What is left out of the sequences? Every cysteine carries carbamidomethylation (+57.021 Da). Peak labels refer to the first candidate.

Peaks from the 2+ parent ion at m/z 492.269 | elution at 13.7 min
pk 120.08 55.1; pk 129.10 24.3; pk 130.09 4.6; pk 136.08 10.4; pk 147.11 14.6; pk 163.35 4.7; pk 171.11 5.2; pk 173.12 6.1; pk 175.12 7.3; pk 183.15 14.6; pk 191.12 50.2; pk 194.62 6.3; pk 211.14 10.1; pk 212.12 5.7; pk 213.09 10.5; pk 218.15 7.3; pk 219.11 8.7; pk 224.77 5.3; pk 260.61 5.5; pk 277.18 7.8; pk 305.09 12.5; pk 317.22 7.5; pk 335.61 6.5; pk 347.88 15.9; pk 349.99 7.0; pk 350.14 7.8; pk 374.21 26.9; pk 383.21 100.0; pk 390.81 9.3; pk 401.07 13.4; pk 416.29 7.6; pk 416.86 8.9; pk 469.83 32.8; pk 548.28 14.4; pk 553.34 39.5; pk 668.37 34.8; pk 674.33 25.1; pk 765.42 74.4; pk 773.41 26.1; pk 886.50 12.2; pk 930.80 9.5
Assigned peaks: 120.08 -> F immonium; 129.10 -> y1-H2O; 130.09 -> y1-NH3; 147.11 -> y1; 171.11 -> internal-VA; 191.12 -> a2; 213.09 -> internal-PN[+0.9840]; 218.15 -> y2; 219.11 -> b2; 277.18 -> y5++; 317.22 -> y3; 350.14 -> internal-PN[+0.9840]H; 383.21 -> y7++; 416.29 -> y4; 548.28 -> internal-PN[+0.9840]HVV; 553.34 -> y5; 668.37 -> y6; 765.42 -> y7
Putative peptide: FAPN[+0.9840]HVVAK (0.99)
Calculated mass: 982.5236 Da; Cleavages seen: 7 of 8; Species: Homo sapiens; Observed mass: 982.523 Da

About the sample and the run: Origin (species): Homo sapiens. Recorded for this sample: run type: fraction series; strain: HEK293; material: cells; fraction: 15. Ion dissociation was performed by HCD.